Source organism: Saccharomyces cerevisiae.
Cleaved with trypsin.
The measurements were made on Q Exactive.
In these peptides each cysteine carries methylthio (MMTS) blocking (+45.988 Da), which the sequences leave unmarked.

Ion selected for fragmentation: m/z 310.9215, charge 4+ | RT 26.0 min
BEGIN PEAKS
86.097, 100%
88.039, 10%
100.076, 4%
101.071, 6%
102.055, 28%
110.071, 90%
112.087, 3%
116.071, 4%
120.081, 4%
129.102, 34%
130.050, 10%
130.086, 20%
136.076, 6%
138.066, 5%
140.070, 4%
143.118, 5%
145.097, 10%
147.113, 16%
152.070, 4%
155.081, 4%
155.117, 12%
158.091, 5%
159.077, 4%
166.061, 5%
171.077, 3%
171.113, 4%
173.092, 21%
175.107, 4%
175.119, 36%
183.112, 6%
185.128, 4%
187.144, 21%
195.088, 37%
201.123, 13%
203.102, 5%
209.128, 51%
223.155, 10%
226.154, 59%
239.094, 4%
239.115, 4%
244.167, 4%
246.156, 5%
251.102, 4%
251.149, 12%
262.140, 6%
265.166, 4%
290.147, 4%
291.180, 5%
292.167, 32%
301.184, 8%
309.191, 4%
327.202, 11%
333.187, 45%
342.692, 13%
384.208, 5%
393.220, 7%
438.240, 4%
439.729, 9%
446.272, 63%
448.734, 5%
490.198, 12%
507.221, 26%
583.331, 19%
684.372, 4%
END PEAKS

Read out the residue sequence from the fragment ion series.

Converting the precursor at m/z 310.9215 (4+) to neutral mass gives 1239.657 Da.

The y-ion series, read from the C-terminus, with a start of 19.018 (water plus a proton):
y1 175.119: +156.101 = R
y2 246.156: +71.037 = A
y3 333.187: +87.031 = S
y4 446.272: +113.085 = L/I
y5 583.331: +137.059 = H
y6 684.372: +101.041 = T
Last y -> MH+ (whole peptide): 556.29 = an unresolved gap

Series: b; read from: N-terminus; start: a proton (1.007):
b2 226.154: +225.147 = a gap that may be K + P (this step gives no order)
b3 327.202: +101.048 = T

Joining the ladders at b 327.202 and y 684.372: 230.10 = a gap that may be E + T, or M + V (this step gives no order)

Result: <225.147>T<230.10>THLSAR, incomplete where a mass is shown. L is written for L/I.

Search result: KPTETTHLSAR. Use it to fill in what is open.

The gap of 225.147 is KP, calculated 225.148.
The gap of 230.10 is ET, calculated 230.090.
Peptide mass: 1239.657 Da (calculated).

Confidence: 99%
Labelled peaks: 86.10 [imm L/I]; 102.06 [imm E]; 110.07 [imm H]; 112.09 [imm R-NH3]; 158.09 [y1-NH3+]; 159.08 [internal SA]; 175.11 [internal TT-CO]; 175.12 [y1+]; 183.11 [internal LS-H2O]; 201.12 [internal LS]; 203.10 [internal TT]; 209.13 [b2-NH3+]; 223.16 [internal HL-CO]; 226.15 [b2+]; 239.12 [internal TH]; 246.16 [y2+]; 251.15 [internal HL]; 292.17 [y5++]; 309.19 [b3-H2O+]; 327.20 [b3+]; 333.19 [y3+]; 342.69 [y6++]; 384.21 [y7-H2O++]; 393.22 [y7++]; 446.27 [y4+]; 448.73 [y8-H2O++]; 583.33 [y5+]; 684.37 [y6+]